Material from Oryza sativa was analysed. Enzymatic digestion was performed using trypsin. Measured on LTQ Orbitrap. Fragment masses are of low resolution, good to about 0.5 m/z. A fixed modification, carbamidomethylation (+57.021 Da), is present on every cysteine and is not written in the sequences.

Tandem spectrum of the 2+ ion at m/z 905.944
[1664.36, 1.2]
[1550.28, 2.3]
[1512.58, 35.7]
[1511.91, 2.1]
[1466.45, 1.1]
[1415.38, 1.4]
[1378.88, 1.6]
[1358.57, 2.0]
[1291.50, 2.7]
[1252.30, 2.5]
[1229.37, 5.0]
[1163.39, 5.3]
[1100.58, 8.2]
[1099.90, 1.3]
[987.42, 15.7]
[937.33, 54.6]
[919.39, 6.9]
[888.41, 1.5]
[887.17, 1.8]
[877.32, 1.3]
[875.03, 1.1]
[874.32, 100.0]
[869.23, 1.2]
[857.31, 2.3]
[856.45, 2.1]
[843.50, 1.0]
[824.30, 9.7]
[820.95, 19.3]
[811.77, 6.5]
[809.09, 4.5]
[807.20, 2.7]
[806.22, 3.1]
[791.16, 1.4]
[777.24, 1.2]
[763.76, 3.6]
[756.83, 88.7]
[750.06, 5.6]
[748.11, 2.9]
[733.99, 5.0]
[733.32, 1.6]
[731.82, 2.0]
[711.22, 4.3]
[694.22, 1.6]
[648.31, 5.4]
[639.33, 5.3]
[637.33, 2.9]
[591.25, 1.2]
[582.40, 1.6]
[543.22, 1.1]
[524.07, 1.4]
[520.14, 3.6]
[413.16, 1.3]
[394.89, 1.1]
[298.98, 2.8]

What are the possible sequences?
1) GIQPGEELLPEGASGDNK (prob. 99%)

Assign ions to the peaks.
520.14 -> y5+, 591.25 -> y6+, 648.31 -> y7+, 777.24 -> y8+, 874.32 -> y9+, 987.42 -> y10+, 1100.58 -> y11+, 1229.37 -> y12+, 1358.57 -> y13+, 1512.58 -> y15+, 756.83 -> y15++, 820.95 -> y16++, 298.98 -> b3+, 711.22 -> b7+, 824.30 -> b8+, 937.33 -> b9+, 1163.39 -> b11+, 1291.50 -> b13+, 856.45 -> y9-H2O+, 857.31 -> y9-NH3+, 811.77 -> y16-H2O++, 694.22 -> b7-NH3+, 806.22 -> b8-H2O+, 919.39 -> b9-H2O+